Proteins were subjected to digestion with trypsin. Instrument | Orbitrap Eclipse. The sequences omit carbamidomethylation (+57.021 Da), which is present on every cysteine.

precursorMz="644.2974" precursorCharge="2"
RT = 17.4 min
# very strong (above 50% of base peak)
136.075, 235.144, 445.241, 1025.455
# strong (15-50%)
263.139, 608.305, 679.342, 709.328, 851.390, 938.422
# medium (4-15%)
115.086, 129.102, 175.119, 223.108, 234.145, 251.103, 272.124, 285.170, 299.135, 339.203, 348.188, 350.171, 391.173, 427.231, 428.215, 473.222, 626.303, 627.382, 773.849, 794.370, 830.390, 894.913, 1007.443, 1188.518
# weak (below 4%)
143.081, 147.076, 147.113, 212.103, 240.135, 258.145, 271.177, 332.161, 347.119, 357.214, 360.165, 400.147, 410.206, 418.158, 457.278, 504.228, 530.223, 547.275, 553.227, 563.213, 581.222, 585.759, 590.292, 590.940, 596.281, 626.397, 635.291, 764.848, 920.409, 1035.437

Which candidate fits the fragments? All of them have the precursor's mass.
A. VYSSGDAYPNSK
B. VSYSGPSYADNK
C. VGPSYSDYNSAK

A: VYSSGDAYPNSK. Counting the matched b and y ions gives 13 for A, 6 for B and 2 for C.

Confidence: very strong, 99%
Ion assignments: 129.10 -> y1-H2O, 136.08 -> immonium Y, 147.11 -> y1, 212.10 -> int(PN), 223.11 -> int(YS-CO), 234.15 -> y2, 235.14 -> a2, 251.10 -> int(YS), 263.14 -> b2, 299.14 -> int(PNS), 332.16 -> b3-H2O, 347.12 -> int(SSGD), 348.19 -> y3, 350.17 -> b3, 427.23 -> y4-H2O, 428.22 -> y4-NH3, 445.24 -> y4, 504.23 -> y10-H2O^2, 585.76 -> y11-H2O^2, 590.29 -> y5-H2O, 608.31 -> y5, 635.29 -> precursor-H2O^2, 679.34 -> y6, 794.37 -> y7, 851.39 -> y8, 920.41 -> y9-H2O, 938.42 -> y9, 1007.44 -> y10-H2O, 1025.46 -> y10, 1188.52 -> y11